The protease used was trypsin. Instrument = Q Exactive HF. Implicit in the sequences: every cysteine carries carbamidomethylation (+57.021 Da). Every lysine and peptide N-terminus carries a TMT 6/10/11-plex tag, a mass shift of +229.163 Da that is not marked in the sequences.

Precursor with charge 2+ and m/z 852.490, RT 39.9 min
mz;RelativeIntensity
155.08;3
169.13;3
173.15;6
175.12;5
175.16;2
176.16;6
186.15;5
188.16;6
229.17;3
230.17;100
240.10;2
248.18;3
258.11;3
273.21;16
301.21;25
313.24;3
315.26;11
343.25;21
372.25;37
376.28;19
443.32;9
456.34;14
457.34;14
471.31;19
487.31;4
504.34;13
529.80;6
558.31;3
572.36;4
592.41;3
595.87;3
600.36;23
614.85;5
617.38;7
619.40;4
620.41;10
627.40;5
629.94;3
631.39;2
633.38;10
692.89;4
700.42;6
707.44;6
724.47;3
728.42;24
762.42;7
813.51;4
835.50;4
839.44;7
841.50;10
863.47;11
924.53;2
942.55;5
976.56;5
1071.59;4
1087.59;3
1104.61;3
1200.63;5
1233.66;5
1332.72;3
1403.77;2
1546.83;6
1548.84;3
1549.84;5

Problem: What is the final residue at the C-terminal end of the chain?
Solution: Lysine (K).

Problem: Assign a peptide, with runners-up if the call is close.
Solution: AAVEQLTEEQK (high)

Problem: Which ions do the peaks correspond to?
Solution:
230.17 tag ion
240.10 EQ-H2O internal
258.11 EQ internal
273.21 a1
301.21 b1
372.25 b2
376.28 y1
443.32 a3
471.31 b3
487.31 y2-NH3
504.34 y2
572.36 a4
600.36 b4
633.38 y3
700.42 a5
728.42 b5
762.42 y4
813.51 a6
841.50 b6
863.47 y5
924.53 b7-H2O
942.55 b7
976.56 y6
1071.59 b8
1087.59 y7-NH3
1104.61 y7
1200.63 b9
1233.66 y8
1332.72 y9
1403.77 y10

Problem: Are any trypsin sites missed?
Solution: The peptide contains none.

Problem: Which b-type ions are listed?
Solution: b1, b2, b3, b4, b5, b6, b7, b8 and b9.

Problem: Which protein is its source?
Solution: Troponin C, slow skeletal and cardiac muscles (Tnnc1, P19123), residues 7 to 17.

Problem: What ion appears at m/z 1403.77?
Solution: m/z 1403.77, ion y10, the last 10 residues (AVEQLTEEQK), charge 1+.